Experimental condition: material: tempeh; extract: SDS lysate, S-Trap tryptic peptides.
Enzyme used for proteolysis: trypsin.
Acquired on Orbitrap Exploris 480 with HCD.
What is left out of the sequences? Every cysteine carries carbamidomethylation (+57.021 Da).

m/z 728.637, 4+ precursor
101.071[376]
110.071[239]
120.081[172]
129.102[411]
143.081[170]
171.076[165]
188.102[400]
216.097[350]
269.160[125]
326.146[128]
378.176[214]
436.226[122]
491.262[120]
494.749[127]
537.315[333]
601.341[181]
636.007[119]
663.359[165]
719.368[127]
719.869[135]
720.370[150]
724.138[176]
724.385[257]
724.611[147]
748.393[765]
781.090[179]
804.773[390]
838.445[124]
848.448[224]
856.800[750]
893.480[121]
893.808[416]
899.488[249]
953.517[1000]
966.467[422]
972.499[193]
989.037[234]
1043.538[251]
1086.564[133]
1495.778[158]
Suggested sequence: NTQGVAGLGHAPISLPNQLASHFGLQRQ (90%)
Modified residues: none | Calculated mass: 2910.5213 Da | Matched intensity: 66% | Backbone bonds with an ion: 12 of 27 | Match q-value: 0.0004 | Neutral mass: 2910.519 Da | Cleavage: one end was not made by the enzyme | Order not fixed by the main ion series: N1-T2, G4-V5, G7-L8, G9-H10, P12-I13, S14-L15, P16-L19, S21-F23, G24-Q28
Labelled peaks:
101.071[376] imm Q
110.071[239] imm H
120.081[172] imm F
129.102[411] unknown
143.081[170] unknown
171.076[165] unknown
188.102[400] a2
216.097[350] b2
269.160[125] unknown
326.146[128] b3-H2O
378.176[214] unknown
436.226[122] unknown
491.262[120] unknown
494.749[127] b11-H2O²⁺
537.315[333] unknown
601.341[181] y5
636.007[119] y17³⁺
663.359[165] unknown
719.368[127] unknown
719.869[135] unknown
720.370[150] unknown
724.138[176] precursor-H2O⁴⁺
724.385[257] y20³⁺
724.611[147] unknown
748.393[765] y13²⁺
781.090[179] y22³⁺
804.773[390] y23³⁺
838.445[124] unknown
848.448[224] y15²⁺
856.800[750] y25³⁺
893.480[121] unknown
893.808[416] unknown
899.488[249] y26³⁺
953.517[1000] y17²⁺
966.467[422] unknown
972.499[193] y8
989.037[234] y18²⁺
1043.538[251] y9
1086.564[133] unknown
1495.778[158] y13